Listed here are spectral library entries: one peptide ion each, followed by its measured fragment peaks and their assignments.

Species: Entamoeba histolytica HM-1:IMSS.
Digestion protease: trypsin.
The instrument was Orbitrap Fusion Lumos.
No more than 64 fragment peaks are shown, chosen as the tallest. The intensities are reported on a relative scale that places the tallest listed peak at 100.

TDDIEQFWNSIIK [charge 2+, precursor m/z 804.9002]
1393.719 (8) [y11 isotope]
1392.711 (6) [y11]
1166.627 (8)
1164.601 (35) [y9]
1147.589 (5) [y9-NH3]
1146.602 (7) [y9-H2O]
1036.566 (15) [y8 isotope]
1035.563 (14) [y8]
1018.535 (13) [y8-NH3]
934.470 (4)
907.500 (27) [y7]
849.358 (4) [b7]
760.435 (24) [y6]
758.366 (5)
648.311 (3)
574.355 (16) [y5]
574.238 (5) [b5]
535.231 (4) [int. FWNS]
517.220 (4)
461.153 (4)
460.312 (15) [y4]
445.192 (7) [b4]
417.198 (15) [a4]
399.189 (4)
373.282 (6) [y3]
371.196 (4)
332.109 (100) [b3]
314.098 (10) [b3-H2O]
301.129 (4) [int. WN]
300.202 (5)
272.125 (5)
260.197 (11) [y2]
258.108 (4) [int. EQ]
244.213 (14)
244.166 (4)
243.135 (4) [int. IE]
240.098 (5) [int. EQ-H2O]
229.119 (8) [int. DI]
217.082 (27) [b2]
215.869 (3)
215.139 (6) [int. IE-CO]
213.879 (3)
202.083 (3) [int. NS]
201.124 (26) [int. SI]
189.087 (9) [a2]
183.148 (3)
178.215 (3)
173.490 (3)
171.077 (8)
159.092 (5) [Imm-W]
Estimated probability: 99%

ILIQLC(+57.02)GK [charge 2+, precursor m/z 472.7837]
831.468 (58) [y7]
767.464 (23)
762.439 (9)
759.423 (6)
757.418 (5)
734.410 (38)
718.390 (84) [y6]
703.372 (3)
699.375 (6)
685.358 (6)
670.412 (18)
665.387 (4)
621.326 (53)
605.307 (34) [y5]
588.280 (26) [y5-NH3]
586.290 (31)
557.330 (17)
536.346 (3)
522.293 (7)
515.263 (5) [int. IQLC(+57.02)]
508.243 (9)
503.249 (4)
489.240 (4)
477.249 (41) [y4]
444.246 (5)
416.236 (73)
384.237 (15)
381.723 (10)
376.154 (10)
364.165 (39) [y3]
361.209 (5)
359.699 (5) [y6^2]
355.234 (14) [int. LIQ]
340.188 (5)
332.160 (4)
324.228 (9)
300.203 (15)
274.122 (4) [int. LC(+57.02)]
263.070 (3)
261.127 (4)
246.181 (56)
244.213 (23)
242.150 (16) [int. IQ]
227.175 (47) [b2]
227.103 (3)
221.145 (5)
211.144 (34)
204.134 (11) [y2]
199.180 (100) [a2]
188.071 (3)
187.144 (3)
185.129 (6)
183.149 (62)
175.119 (5)
159.113 (8)
157.133 (24)
147.113 (34) [y1]
136.076 (7)
131.118 (3)
130.086 (11) [y1-NH3]
129.102 (28) [y1-H2O]
120.081 (21)
110.071 (4)
101.071 (4) [Imm-Q]
Estimated probability: 99%